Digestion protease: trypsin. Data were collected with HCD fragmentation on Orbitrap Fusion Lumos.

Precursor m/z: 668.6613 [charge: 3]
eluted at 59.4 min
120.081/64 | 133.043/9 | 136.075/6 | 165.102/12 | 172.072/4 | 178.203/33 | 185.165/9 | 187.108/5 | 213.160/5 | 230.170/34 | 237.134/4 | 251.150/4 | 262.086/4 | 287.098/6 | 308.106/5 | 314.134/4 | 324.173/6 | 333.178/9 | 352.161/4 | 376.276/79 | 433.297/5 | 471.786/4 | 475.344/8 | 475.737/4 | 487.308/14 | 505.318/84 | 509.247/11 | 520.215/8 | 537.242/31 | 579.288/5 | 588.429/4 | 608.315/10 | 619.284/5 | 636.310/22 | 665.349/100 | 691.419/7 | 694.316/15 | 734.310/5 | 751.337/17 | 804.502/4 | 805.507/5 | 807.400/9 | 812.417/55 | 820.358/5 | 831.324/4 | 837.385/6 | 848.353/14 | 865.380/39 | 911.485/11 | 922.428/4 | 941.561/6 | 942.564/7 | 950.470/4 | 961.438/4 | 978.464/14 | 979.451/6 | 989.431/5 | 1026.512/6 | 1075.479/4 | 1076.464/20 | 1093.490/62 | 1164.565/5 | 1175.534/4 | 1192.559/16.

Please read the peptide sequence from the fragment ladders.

The precursor ion (m/z 668.6613, charge 3+) has a neutral mass of 2002.962 Da.

For the y series, read from the C-terminus and start from water plus a proton (19.018):
y1 376.276: +357.258 = K(+229.16)
y2 505.318: +129.042 = E
y3 665.349: +160.031 = C(+57.02)
y4 812.417: +147.068 = F
y5 911.485: +99.068 = V
y6 1026.512: +115.027 = D
Intact peptide (MH+) less the final y ion: 977.46 = residues left unassigned

b-ion ladder, read starting at the N-terminus, from a single proton (1.007):
b2 172.072: +171.065 = possibly G + N
b3 287.098: +115.026 = D
b5 537.242: +250.144 = possibly H + L/I
b6 636.310: +99.068 = V
b7 751.337: +115.027 = D
b8 865.380: +114.043 = N
b9 978.464: +113.084 = L/I
b10 1093.490: +115.026 = D
b11 1192.559: +99.069 = V

Together the steps give [171.065]D[250.144]VDNLDVFC[Carbamidomethyl]EK[TMT6plex], with each open stretch written as its mass. Each L may be isoleucine.

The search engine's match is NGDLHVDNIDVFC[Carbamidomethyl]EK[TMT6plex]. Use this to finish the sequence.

NG accounts for the 171.065 gap (calc. 171.064).
LH accounts for the 250.144 gap (calc. 250.143).
The peptide's calculated mass is 2002.962 Da.

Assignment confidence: almost certain
Interpreted peaks: 665.35 -> y3 | 505.32 -> y2 | 376.28 -> y1 | 120.08 -> immonium F | 1093.49 -> b10 | 812.42 -> y4 | 865.38 -> b8 | 230.17 -> whole tag | 537.24 -> b5 | 636.31 -> b6 | 1076.46 -> b10-NH3 | 751.34 -> b7 | 1192.56 -> b11 | 848.35 -> b8-NH3 | 978.46 -> b9 | 487.31 -> y2-H2O | 911.49 -> y5 | 509.25 -> a5 | 608.32 -> a6 | 333.18 -> y3++ | 133.04 -> immonium C(cam) | 520.22 -> b5-NH3 | 287.10 -> b3 | 1026.51 -> y6 | 837.39 -> a8 | 324.17 -> y3-H2O++ | 308.11 -> internal FC[Carbamidomethyl] | 734.31 -> b7-NH3 | 1164.57 -> a11 | 619.28 -> b6-NH3 | 251.15 -> internal LH | 961.44 -> b9-NH3 | 172.07 -> b2 | 352.16 -> internal HVD | 237.13 -> internal HV | 1175.53 -> b11-NH3 | 1075.48 -> b10-H2O | 950.47 -> a9